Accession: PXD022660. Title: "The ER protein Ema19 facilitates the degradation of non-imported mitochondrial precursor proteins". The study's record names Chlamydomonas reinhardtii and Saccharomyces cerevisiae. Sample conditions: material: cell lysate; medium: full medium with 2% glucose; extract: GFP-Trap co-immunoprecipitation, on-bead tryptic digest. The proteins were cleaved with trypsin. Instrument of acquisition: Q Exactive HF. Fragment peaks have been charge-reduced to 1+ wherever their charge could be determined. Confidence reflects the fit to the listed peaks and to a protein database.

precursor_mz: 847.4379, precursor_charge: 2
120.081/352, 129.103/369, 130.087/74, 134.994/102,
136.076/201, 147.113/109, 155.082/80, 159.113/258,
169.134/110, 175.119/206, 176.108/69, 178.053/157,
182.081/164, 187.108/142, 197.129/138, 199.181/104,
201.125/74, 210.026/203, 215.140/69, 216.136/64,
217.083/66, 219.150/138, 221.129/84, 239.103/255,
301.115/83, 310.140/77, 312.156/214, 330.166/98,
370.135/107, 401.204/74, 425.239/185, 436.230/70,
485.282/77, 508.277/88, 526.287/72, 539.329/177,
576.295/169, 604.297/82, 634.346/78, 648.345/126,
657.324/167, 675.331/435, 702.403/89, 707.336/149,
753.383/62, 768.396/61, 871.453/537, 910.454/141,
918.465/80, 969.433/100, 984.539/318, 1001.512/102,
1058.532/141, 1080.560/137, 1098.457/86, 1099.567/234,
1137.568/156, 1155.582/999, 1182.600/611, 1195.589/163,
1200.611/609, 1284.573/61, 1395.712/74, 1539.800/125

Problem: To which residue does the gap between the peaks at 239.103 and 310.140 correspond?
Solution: The separation is 71.037, consistent with alanine (A) at residue mass 71.037.

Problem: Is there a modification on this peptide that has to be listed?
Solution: No, there is none to report.

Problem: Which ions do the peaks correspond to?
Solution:
182.081  y1
239.103  y2
310.140  y3
768.396  y15 2+
604.297  b6
675.331  b7
871.453  b9
436.230  b9 2+
984.539  b10
1099.567  b11
1200.611  b12
657.324  b7-H2O
1182.600  b12-H2O
648.345  b13-H2O 2+
576.295  a6
312.156  internal-IDT-H2O
330.166  internal-IDT
401.204  internal-DTLA
425.239  internal-PVID
526.287  internal-PVIDT
136.076  imm Y

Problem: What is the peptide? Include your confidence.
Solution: SASKETAPVIDTLAAGY
Confidence: 0.99
Close rivals: none

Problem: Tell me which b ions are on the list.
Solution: b6, b7, b9, b10, b11 and b12.

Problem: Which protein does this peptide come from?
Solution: Large ribosomal subunit protein uL15 (RPL28, P02406, Saccharomyces cerevisiae), residues 93 to 109.

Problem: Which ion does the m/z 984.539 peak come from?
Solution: m/z 984.539 is labelled b10, which refers to the first 10 residues (SASKETAPVI), charge 1+.